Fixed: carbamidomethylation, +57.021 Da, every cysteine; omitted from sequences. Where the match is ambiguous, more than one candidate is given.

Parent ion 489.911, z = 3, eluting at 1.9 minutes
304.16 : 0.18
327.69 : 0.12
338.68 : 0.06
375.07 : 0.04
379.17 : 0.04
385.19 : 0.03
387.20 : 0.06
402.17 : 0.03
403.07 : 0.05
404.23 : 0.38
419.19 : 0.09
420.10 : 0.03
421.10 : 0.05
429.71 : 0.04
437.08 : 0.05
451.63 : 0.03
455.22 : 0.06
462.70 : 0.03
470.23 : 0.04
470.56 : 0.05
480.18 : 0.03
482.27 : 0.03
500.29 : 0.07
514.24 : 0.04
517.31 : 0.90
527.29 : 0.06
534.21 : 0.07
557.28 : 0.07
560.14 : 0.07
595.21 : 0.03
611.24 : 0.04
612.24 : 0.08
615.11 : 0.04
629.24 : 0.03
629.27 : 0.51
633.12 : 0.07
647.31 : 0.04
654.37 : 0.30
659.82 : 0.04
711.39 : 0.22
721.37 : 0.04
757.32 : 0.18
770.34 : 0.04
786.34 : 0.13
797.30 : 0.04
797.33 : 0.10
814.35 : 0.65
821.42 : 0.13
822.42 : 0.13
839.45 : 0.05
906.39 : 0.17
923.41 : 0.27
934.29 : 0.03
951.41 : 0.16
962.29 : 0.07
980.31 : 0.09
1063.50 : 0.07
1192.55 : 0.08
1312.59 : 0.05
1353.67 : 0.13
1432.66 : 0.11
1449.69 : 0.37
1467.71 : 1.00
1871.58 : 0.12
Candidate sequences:
1. NNREDQGHLQTR - 0.99
Mods: none
Chemical formula: C57H94N24O22
Monoisotopic mass: 1466.6975 Da
Share of listed intensity explained: 61%
Bond coverage: 10 of 11
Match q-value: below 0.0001
Neutral mass: 1466.711 Da
Stretches of unproven order: N2-R3
Explained peaks: 1467.71 precursor; 517.31 y4; 814.35 b7; 629.27 b5; 404.23 y3; 654.37 y5; 711.39 y6; 757.32 b6; 822.42 y7-NH3; 1353.67 y11; 327.69 y5^2; 797.33 b7-NH3; 612.24 b5-NH3; 1192.55 b10; 500.29 y4-NH3; 387.20 y3-NH3; 839.45 y7; 514.24 b4; 647.31 b11^2; 379.17 b6^2; 385.19 b3

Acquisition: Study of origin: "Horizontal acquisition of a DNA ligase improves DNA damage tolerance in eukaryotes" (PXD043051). Species: Adineta vaga. Experimental condition: material: whole animal soluble protein extract. Protein digestion was performed with trypsin. Run on timsTOF Pro.